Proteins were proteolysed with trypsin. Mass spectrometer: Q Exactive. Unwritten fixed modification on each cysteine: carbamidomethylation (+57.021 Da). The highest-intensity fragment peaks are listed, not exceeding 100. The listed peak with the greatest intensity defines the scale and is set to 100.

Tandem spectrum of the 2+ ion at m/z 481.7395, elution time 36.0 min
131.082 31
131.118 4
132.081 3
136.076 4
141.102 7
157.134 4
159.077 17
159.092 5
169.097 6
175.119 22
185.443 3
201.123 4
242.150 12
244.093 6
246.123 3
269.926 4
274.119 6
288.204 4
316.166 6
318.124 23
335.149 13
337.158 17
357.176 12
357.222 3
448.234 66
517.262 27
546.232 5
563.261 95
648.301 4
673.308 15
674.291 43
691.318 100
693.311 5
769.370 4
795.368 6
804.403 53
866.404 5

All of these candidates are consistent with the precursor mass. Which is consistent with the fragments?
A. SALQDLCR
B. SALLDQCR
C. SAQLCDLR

A
Matched b and y ions by option: 7 for A, 5 for B and 5 for C.

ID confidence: very high, 99%
Interpreted peaks: 175.119 y1 | 335.149 y2 | 448.234 y3 | 563.261 y4 | 691.318 y5 | 804.403 y6 | 159.077 b2 | 318.124 y2-NH3 | 546.232 y4-NH3 | 673.308 y5-H2O | 674.291 y5-NH3 | 337.158 y5-H2O++ | 131.082 a2 | 242.150 internal LQ | 244.093 internal QD | 357.176 internal LQD